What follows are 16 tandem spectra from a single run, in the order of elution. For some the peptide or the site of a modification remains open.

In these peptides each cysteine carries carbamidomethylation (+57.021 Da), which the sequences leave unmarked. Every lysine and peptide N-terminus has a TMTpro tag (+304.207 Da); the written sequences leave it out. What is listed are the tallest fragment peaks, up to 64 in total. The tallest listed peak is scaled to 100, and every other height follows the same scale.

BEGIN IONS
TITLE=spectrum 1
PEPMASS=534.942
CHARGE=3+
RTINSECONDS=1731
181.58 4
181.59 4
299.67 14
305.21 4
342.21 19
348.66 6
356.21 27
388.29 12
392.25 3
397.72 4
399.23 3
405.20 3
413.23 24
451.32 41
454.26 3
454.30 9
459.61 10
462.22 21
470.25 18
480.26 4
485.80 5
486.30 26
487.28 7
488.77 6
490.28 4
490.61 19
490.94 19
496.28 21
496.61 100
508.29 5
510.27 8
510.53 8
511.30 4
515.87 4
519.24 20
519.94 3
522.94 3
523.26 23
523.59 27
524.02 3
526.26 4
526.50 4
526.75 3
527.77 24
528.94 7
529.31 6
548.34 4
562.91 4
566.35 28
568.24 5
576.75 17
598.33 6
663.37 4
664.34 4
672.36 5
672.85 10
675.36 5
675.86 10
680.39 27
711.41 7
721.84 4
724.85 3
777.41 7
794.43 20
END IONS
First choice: SHS[Phospho]LNNDK (prob. 0.98)
Interpreted peaks:
m/z 451.32: y1
m/z 566.35: y2
m/z 356.21: b4-98^2
m/z 680.39: y3
m/z 413.23: b5-98^2
m/z 527.77: b7-98^2
m/z 462.22: b5^2
m/z 519.24: b6^2
m/z 794.43: y4
m/z 470.25: b6-98^2
m/z 576.75: b7^2
m/z 299.67: b3-98^2
m/z 777.41: y4-17
m/z 528.94: prec-18^3
m/z 711.41: b4-98
m/z 529.31: b2
m/z 598.33: b3-98
m/z 348.66: b3^2
m/z 488.77: y6-98^2
m/z 568.24: b7-17^2
m/z 663.37: y3-17
m/z 305.21: cleaved tag
m/z 397.72: y4^2
m/z 511.30: b2-18
m/z 548.34: y2-18
m/z 454.26: y5^2
m/z 392.25: b1
m/z 405.20: b4^2

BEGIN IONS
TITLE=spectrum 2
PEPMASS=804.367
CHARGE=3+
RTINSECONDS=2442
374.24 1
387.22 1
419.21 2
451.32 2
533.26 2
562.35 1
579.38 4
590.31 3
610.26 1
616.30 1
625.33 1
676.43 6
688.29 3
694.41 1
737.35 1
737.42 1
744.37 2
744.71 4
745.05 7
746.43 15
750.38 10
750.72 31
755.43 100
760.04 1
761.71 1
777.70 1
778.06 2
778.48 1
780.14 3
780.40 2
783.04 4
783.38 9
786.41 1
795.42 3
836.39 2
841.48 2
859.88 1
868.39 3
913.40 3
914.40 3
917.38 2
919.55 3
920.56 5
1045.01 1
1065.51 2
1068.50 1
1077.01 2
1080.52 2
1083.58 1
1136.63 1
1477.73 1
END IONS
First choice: DNAFSSSNRM[Oxidation]TDM[Oxidation]S[Phospho]K (prob. 0.15); else DNAFS[Phospho]SSNRM[Oxidation]TDM[Oxidation]SK (prob. 0.15); else DNAFSS[Phospho]SNRM[Oxidation]TDM[Oxidation]SK (prob. 0.10); else DNAFSSSNRM[Oxidation]T[Phospho]DM[Oxidation]SK (prob. 0.10); else anything else (prob. 0.50)
These differ only in where the modification sits.
Interpreted peaks for the leading candidate:
m/z 783.38: prec-64^3 isotope
m/z 783.04: prec-64^3
m/z 451.32: y1

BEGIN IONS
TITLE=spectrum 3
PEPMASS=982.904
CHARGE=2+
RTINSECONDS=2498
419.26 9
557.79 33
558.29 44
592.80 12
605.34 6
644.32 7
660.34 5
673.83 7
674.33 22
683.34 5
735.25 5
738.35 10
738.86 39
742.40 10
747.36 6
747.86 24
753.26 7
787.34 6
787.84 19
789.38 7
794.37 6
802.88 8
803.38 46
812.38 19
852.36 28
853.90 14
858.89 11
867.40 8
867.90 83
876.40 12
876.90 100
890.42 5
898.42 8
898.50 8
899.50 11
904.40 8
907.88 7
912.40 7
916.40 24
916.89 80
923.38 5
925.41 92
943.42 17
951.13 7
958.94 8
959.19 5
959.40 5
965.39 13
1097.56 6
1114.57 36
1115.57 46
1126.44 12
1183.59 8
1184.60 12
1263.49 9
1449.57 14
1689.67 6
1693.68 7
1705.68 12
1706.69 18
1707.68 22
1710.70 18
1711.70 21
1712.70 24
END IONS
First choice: NWHRTDS[Phospho]YEEED (prob. 0.90)
Interpreted peaks:
m/z 1115.57: b6 isotope
m/z 558.29: b6^2 isotope
m/z 1114.57: b6
m/z 557.79: b6^2
m/z 1184.60: b7-98 isotope
m/z 738.35: b9-98^2
m/z 742.40: b3
m/z 419.26: b1
m/z 898.50: b4
m/z 867.40: b11-98^2
m/z 1183.59: b7-98
m/z 802.88: b10-98^2
m/z 673.83: b8-98^2
m/z 907.88: b11-17^2
m/z 753.26: y6-98
m/z 605.34: b2
m/z 787.34: b9^2

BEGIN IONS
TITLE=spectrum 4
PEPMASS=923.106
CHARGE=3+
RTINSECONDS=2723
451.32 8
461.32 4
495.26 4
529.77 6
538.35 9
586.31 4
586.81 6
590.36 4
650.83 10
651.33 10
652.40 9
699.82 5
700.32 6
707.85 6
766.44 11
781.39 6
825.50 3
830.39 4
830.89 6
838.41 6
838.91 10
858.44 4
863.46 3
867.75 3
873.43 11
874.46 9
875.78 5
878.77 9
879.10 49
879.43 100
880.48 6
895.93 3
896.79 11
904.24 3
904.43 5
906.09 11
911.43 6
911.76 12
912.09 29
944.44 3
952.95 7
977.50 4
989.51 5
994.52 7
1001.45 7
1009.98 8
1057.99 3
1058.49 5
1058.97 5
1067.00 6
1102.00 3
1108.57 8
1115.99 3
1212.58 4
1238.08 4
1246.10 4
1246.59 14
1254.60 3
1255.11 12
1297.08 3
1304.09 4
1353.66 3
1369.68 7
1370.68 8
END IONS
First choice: REGNNNS[Phospho]LENFNNNNNSK (prob. 0.99)
Interpreted peaks:
m/z 766.44: y4
m/z 838.91: b12-98^2 isotope
m/z 651.33: b9-98^2 isotope
m/z 650.83: b9-98^2
m/z 538.35: y2
m/z 652.40: y3
m/z 1370.68: y9 isotope
m/z 451.32: y1
m/z 1108.57: y7
m/z 1369.68: y9
m/z 994.52: y6
m/z 707.85: b10-98^2
m/z 781.39: b11-98^2
m/z 838.41: b12-98^2
m/z 529.77: b7-98^2
m/z 880.48: y5
m/z 700.32: b9^2 isotope
m/z 989.51: b6
m/z 699.82: b9^2
m/z 495.26: b6^2
m/z 461.32: b1
m/z 586.31: b8-98^2
m/z 590.36: b2
m/z 858.44: b5-17
m/z 977.50: y6-17
m/z 863.46: y5-17

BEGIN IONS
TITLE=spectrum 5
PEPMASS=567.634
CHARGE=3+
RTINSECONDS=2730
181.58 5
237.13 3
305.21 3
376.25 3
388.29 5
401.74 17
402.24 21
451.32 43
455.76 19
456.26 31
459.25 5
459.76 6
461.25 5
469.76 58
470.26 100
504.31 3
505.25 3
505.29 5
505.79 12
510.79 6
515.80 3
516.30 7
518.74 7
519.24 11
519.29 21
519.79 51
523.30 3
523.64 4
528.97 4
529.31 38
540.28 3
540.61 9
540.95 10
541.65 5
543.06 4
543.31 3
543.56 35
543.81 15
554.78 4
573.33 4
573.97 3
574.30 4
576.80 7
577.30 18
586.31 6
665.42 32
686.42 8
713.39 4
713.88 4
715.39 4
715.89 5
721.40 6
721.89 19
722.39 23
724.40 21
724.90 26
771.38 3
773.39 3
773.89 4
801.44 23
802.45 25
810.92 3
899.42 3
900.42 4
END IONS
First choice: AQS[Phospho]IDHVDK (prob. 0.99)
Interpreted peaks:
m/z 469.76: b6-98^2
m/z 451.32: y1
m/z 665.42: y3
m/z 801.44: b5-98
m/z 519.29: b7-98^2
m/z 401.74: y4^2
m/z 686.42: b4-98
m/z 576.80: b8-98^2
m/z 518.74: b6^2
m/z 459.25: y5^2
m/z 573.33: b3-98
m/z 376.25: b1
m/z 515.80: y6^2
m/z 305.21: cleaved tag
m/z 504.31: b2
m/z 899.42: b5

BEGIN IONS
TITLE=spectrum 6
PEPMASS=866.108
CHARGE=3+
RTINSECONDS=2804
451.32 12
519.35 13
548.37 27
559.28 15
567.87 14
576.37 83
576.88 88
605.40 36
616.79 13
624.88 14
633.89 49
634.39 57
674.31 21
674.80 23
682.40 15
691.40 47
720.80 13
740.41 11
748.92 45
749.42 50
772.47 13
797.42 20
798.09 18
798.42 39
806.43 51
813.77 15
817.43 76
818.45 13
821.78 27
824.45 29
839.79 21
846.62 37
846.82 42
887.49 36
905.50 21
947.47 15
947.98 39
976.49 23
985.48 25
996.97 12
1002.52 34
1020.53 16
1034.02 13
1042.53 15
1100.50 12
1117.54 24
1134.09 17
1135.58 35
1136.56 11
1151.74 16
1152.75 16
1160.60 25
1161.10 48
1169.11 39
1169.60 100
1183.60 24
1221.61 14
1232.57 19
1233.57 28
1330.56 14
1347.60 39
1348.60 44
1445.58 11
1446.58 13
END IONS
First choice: REIS[Phospho]DDDDDNKGPK (prob. 0.99)
Interpreted peaks:
m/z 576.88: y5^2 isotope
m/z 576.37: y5^2
m/z 634.39: y6^2 isotope
m/z 806.43: y9^2
m/z 749.42: y8^2 isotope
m/z 633.89: y6^2
m/z 691.40: y7^2
m/z 748.92: y8^2
m/z 1348.60: b9-98 isotope
m/z 1347.60: b9-98
m/z 605.40: y3
m/z 887.49: b5-98
m/z 1002.52: b6-98
m/z 1233.57: b8-98 isotope
m/z 548.37: y2
m/z 985.48: b5
m/z 1117.54: b7-98
m/z 674.80: b9-98^2 isotope
m/z 674.31: b9-98^2
m/z 797.42: y9-18^2
m/z 1232.57: b8-98
m/z 1152.75: y5 isotope
m/z 1151.74: y5
m/z 947.47: b11-98^2
m/z 559.28: b7-98^2
m/z 682.40: y7-18^2
m/z 567.87: y5-17^2
m/z 624.88: y6-18^2
m/z 1330.56: b8
m/z 1446.58: b9 isotope
m/z 772.47: b4-98
m/z 519.35: y4^2
m/z 616.79: b8-98^2
m/z 451.32: y1
m/z 1100.50: b6
m/z 1445.58: b9

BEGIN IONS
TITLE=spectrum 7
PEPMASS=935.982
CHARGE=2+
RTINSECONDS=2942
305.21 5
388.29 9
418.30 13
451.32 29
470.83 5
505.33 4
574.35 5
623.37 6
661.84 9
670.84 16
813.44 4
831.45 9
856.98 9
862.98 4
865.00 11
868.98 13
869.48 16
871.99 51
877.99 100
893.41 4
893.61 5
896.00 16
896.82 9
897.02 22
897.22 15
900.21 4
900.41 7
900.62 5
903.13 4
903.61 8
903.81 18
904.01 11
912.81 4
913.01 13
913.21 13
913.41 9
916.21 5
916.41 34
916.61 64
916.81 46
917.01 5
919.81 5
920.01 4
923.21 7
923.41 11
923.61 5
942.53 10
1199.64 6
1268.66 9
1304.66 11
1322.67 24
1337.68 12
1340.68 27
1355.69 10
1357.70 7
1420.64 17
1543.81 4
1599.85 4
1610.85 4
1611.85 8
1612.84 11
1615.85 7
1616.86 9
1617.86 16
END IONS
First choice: ISS[Phospho]QEYRGDK (prob. 0.99)
Interpreted peaks:
m/z 451.32: y1
m/z 1322.67: b9-98
m/z 1420.64: b9
m/z 418.30: b1
m/z 1355.69: y9-98
m/z 942.53: y5
m/z 1268.66: y8-98
m/z 661.84: b9-98^2
m/z 831.45: b5-98
m/z 1199.64: y7
m/z 623.37: y3
m/z 574.35: b3-98
m/z 305.21: cleaved tag
m/z 505.33: b2

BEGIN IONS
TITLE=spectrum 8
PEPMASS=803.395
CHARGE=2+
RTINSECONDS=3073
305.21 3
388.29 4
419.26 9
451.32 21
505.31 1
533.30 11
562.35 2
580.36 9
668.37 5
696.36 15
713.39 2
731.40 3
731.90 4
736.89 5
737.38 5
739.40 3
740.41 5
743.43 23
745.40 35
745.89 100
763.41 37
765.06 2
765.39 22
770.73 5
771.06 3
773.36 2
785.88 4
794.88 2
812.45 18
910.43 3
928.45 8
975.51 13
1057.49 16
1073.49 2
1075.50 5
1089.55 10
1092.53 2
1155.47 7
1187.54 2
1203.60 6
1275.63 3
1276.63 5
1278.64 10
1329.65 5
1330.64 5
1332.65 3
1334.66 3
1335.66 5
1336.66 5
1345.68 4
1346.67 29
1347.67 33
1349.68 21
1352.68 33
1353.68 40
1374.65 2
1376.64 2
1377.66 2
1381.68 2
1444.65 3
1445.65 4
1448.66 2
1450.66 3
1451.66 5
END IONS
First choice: NNYS[Phospho]YEK (prob. 0.99)
Interpreted peaks:
m/z 743.43: y3
m/z 765.39: b4-98
m/z 451.32: y1
m/z 812.45: y4-98
m/z 1057.49: b6-98
m/z 696.36: b3
m/z 975.51: y5-98
m/z 533.30: b2
m/z 1089.55: y6-98
m/z 580.36: y2
m/z 419.26: b1
m/z 928.45: b5-98
m/z 1155.47: b6
m/z 668.37: a3
m/z 305.21: cleaved tag
m/z 910.43: y4
m/z 1187.54: y6
m/z 794.88: prec-17^2
m/z 562.35: y2-18
m/z 1073.49: y5
m/z 505.31: a2

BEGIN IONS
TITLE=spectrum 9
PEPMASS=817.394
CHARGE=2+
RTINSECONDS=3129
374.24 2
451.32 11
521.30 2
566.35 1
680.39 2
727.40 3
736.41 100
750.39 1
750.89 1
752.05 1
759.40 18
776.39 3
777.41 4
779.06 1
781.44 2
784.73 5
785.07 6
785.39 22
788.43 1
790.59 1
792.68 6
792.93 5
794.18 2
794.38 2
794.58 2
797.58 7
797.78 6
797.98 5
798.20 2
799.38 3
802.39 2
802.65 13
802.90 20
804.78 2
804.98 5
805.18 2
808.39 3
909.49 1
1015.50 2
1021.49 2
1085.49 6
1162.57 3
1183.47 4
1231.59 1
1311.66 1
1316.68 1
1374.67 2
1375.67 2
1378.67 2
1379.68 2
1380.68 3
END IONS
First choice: S[Phospho]FSM[Oxidation]TNDK (prob. 0.90)
Interpreted peaks:
m/z 785.39: prec-64^2
m/z 451.32: y1
m/z 1085.49: b7-98
m/z 1183.47: b7
m/z 808.39: prec-18^2
m/z 1162.57: y7
m/z 1015.50: y6
m/z 680.39: y3
m/z 521.30: b2-98
m/z 781.44: y4
m/z 566.35: y2

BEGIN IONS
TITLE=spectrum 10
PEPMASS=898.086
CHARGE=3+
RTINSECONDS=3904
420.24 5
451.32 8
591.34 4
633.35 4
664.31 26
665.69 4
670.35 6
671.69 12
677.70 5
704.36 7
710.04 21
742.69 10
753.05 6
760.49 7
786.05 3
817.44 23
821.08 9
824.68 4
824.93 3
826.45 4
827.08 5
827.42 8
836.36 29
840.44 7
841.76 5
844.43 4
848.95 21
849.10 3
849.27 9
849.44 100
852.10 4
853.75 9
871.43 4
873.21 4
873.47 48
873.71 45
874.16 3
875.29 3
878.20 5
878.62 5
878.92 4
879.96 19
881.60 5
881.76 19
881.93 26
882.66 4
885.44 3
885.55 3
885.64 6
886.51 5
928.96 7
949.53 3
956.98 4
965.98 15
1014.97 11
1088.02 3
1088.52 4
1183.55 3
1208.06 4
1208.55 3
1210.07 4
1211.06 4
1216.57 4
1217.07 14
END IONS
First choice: DEDGDAKKGS[Phospho]DDEGFD (prob. 0.90)
Interpreted peaks:
m/z 836.36: b5
m/z 664.31: b3
m/z 879.96: y11-98^2
m/z 965.98: y13-98^2
m/z 1014.97: y13^2
m/z 670.35: b7^2
m/z 420.24: b1
m/z 886.51: b8^2
m/z 844.43: y10-98^2
m/z 1088.52: y15-98^2 isotope
m/z 949.53: b10-98^2
m/z 1088.02: y15-98^2

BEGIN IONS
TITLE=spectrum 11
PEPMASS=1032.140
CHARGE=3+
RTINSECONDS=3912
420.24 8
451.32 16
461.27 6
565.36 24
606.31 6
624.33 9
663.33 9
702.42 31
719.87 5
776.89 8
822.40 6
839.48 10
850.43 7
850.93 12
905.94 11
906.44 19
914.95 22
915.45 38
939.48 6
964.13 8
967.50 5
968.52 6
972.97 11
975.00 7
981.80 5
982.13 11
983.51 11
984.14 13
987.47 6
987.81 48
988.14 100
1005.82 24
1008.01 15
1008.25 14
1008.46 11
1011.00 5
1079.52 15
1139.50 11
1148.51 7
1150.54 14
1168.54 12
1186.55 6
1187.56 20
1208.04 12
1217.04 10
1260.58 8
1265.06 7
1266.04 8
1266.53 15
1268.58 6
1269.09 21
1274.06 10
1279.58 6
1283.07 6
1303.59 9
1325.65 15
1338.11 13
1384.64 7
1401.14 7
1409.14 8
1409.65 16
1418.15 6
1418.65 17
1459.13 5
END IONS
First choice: SS[Phospho]YSEVNDEFNINNEEHHNK (prob. 0.60); else SSYS[Phospho]EVNDEFNINNEEHHNK (prob. 0.20); else S[Phospho]SYSEVNDEFNINNEEHHNK (prob. 0.15)
These differ only in where the modification sits.
Interpreted peaks for the leading candidate:
m/z 915.45: y12^2 isotope
m/z 702.42: y3
m/z 565.36: y2
m/z 914.95: y12^2
m/z 906.44: y12-17^2
m/z 451.32: y1
m/z 1266.53: b8
m/z 1325.65: y8
m/z 850.93: y11^2 isotope
m/z 1168.54: b8-98
m/z 905.94: y12-18^2
m/z 839.48: y4
m/z 663.33: y8^2
m/z 624.33: b3-98
m/z 420.24: y4^2
m/z 776.89: y10^2
m/z 850.43: y11^2
m/z 968.52: y5
m/z 606.31: y7^2
m/z 461.27: b2-98
m/z 939.48: b6-98
m/z 719.87: y9^2

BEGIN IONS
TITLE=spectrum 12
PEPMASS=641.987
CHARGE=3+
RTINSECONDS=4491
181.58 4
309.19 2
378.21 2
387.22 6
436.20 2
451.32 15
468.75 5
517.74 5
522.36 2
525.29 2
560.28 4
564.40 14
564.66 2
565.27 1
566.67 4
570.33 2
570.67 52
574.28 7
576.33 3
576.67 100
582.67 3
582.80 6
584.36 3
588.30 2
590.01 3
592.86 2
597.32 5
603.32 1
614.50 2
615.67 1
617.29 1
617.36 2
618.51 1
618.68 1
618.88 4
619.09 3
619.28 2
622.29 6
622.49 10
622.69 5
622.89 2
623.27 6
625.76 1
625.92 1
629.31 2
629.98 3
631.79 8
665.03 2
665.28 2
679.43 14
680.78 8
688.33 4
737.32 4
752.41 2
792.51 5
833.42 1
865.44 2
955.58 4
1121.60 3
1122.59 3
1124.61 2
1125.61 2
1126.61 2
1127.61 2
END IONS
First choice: SRS[Phospho]SS[Phospho]YIDIK (prob. 0.30); else S[Phospho]RSSS[Phospho]YIDIK (prob. 0.30); else SRS[Phospho]S[Phospho]SYIDIK (prob. 0.20); else S[Phospho]RSS[Phospho]SYIDIK (prob. 0.15)
These differ only in where the modification sits.
Interpreted peaks for the leading candidate:
m/z 451.32: y1
m/z 564.40: y2
m/z 679.43: y3
m/z 680.78: b8^2
m/z 631.79: b8-98^2
m/z 574.28: b7-98^2
m/z 623.27: b7^2
m/z 517.74: b6-98^2
m/z 792.51: y4
m/z 688.33: b9-98^2
m/z 955.58: y5
m/z 737.32: b9^2
m/z 436.20: b5-98^2
m/z 309.19: b3-98^2

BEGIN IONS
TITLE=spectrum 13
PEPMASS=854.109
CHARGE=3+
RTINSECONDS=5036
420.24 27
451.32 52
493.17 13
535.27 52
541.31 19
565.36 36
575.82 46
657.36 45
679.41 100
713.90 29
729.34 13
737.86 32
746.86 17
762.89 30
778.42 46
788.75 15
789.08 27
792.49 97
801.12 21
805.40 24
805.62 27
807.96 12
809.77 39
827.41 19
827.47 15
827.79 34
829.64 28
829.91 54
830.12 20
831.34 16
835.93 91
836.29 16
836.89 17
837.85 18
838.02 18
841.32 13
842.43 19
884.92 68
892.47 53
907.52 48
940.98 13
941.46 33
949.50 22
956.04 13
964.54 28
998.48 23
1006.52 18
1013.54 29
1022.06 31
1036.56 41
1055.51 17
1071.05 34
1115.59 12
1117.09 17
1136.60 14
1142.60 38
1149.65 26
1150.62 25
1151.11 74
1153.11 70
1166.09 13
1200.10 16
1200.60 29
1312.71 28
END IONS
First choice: DDKNS[Phospho]YLEDINNK (prob. 0.99)
Interpreted peaks:
m/z 679.41: y3
m/z 792.49: y4
m/z 835.93: b9-98^2
m/z 884.92: b9^2
m/z 892.47: b10-98^2
m/z 535.27: b2
m/z 451.32: y1
m/z 907.52: y5
m/z 778.42: b8-98^2
m/z 575.82: b5-98^2
m/z 657.36: b6-98^2
m/z 1036.56: y6
m/z 565.36: y2
m/z 1071.05: y12^2
m/z 941.46: b10^2
m/z 1022.06: y12-98^2
m/z 762.89: b7^2
m/z 713.90: b7-98^2
m/z 1013.54: y11^2
m/z 964.54: y11-98^2
m/z 1312.71: y8
m/z 420.24: b1
m/z 1149.65: y7
m/z 998.48: b11^2
m/z 949.50: b11-98^2
m/z 827.41: b8^2
m/z 541.31: b4^2
m/z 1006.52: b12-98^2
m/z 1055.51: b12^2

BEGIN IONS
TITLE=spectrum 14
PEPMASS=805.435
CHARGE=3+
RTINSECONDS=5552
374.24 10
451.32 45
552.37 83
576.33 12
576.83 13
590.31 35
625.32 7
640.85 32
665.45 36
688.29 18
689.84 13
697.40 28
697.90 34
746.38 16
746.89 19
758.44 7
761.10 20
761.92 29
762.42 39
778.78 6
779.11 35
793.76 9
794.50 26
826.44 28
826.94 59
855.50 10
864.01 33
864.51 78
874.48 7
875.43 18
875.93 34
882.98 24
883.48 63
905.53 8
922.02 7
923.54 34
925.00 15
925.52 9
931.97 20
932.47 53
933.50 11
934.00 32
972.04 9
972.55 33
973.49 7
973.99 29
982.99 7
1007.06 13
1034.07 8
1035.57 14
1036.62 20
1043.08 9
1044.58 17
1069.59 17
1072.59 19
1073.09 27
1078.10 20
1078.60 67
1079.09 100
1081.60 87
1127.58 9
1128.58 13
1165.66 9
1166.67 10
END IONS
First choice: S[Phospho]TDKEEIEELTK (prob. 0.98)
Interpreted peaks:
m/z 552.37: y2
m/z 451.32: y1
m/z 762.42: b8-98^2 isotope
m/z 665.45: y3
m/z 590.31: b3-98
m/z 875.93: b9^2 isotope
m/z 697.90: b7-98^2 isotope
m/z 923.54: y5
m/z 864.01: y9^2
m/z 640.85: b6-98^2
m/z 761.92: b8-98^2
m/z 973.99: b11-17^2
m/z 826.44: b9-98^2
m/z 697.40: b7-98^2
m/z 794.50: y4
m/z 882.98: b10-98^2
m/z 931.97: b10^2
m/z 1036.62: y6
m/z 746.89: b7^2 isotope
m/z 875.43: b9^2
m/z 688.29: b3
m/z 746.38: b7^2
m/z 576.83: b5-98^2 isotope
m/z 689.84: b6^2
m/z 576.33: b5-98^2
m/z 933.50: b11-98^2
m/z 1166.67: y7 isotope
m/z 972.04: y11^2
m/z 1165.66: y7
m/z 905.53: y5-18
m/z 973.49: b11-18^2
m/z 625.32: b5^2

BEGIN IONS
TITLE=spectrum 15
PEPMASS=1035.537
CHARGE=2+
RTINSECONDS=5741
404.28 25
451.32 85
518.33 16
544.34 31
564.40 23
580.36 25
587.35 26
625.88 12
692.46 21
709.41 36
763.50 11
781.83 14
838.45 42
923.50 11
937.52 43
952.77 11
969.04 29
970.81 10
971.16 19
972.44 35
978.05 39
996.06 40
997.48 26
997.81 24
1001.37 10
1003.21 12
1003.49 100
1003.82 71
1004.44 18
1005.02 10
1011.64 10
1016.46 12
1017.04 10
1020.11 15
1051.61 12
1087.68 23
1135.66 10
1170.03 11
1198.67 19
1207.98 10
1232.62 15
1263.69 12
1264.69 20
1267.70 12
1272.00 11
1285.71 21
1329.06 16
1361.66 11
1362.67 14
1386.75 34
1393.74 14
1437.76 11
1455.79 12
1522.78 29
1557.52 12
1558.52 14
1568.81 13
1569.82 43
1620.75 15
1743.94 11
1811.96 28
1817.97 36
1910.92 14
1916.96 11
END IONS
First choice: VNS[Phospho]TSFIVEEEK (prob. 0.65); else VNSTS[Phospho]FIVEEEK (prob. 0.15); else VNST[Phospho]SFIVEEEK (prob. 0.15)
These differ only in where the modification sits.
Interpreted peaks for the leading candidate:
m/z 451.32: y1
m/z 937.52: y5
m/z 838.45: y4
m/z 709.41: y3
m/z 587.35: b3-98
m/z 580.36: y2
m/z 404.28: b1
m/z 518.33: b2
m/z 1232.62: b8
m/z 1362.67: b9 isotope
m/z 1568.81: y11-98
m/z 1263.69: b9-98
m/z 1361.66: b9

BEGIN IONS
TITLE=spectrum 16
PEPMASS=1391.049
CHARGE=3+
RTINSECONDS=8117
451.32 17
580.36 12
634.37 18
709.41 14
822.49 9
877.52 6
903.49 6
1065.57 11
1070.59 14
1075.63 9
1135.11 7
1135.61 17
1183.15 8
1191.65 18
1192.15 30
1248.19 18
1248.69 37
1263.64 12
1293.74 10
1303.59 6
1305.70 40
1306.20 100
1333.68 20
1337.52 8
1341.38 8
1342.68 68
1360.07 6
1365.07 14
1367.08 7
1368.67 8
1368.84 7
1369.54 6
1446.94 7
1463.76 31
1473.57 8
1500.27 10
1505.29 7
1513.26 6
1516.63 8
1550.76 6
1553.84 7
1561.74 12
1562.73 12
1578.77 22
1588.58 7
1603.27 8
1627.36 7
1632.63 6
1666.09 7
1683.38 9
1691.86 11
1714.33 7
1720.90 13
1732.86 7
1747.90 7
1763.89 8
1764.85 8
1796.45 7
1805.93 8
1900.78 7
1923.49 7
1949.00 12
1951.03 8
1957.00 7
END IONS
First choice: TIDITNLSGTKEEEEIIDSLS[Phospho]ENEIEEK (prob. 0.90)
Interpreted peaks:
m/z 1306.20: b18^2 isotope
m/z 1305.70: b18^2
m/z 1248.69: b17^2 isotope
m/z 1463.76: y10-98
m/z 1192.15: b16^2 isotope
m/z 1578.77: y11-98
m/z 1191.65: b16^2
m/z 1248.19: b17^2
m/z 634.37: b3
m/z 451.32: y1
m/z 1135.61: b15^2 isotope
m/z 709.41: y3
m/z 1070.59: b14^2
m/z 1562.73: y10 isotope
m/z 1263.64: y8-98
m/z 1561.74: y10
m/z 580.36: y2
m/z 1691.86: y12-98
m/z 1065.57: y6
m/z 822.49: y4
m/z 1075.63: b7
m/z 1135.11: b15^2

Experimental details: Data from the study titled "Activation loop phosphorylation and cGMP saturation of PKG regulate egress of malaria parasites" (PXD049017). The biological source of the sample is Plasmodium falciparum 3D7. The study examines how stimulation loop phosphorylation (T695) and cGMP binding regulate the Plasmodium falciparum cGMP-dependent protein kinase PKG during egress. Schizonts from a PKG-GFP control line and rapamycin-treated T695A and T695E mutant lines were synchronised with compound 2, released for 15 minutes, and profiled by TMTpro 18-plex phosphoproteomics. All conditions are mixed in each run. Conditions of this sample: strain: 3D7; material: schizonts; treatment: compound 2 for 2 h then washout for 15 min; extract: phosphopeptides (SMOAC TiO2 and Fe-NTA), high pH reversed-phase fraction; tmt mix: PKG-GFP control, pkg T695A and pkg T695E lines (rapamycin treated), 3 biological x 2 technical replicates; fraction: 4. enzyme=trypsin. Recorded with CID fragmentation (instrument: Orbitrap Eclipse).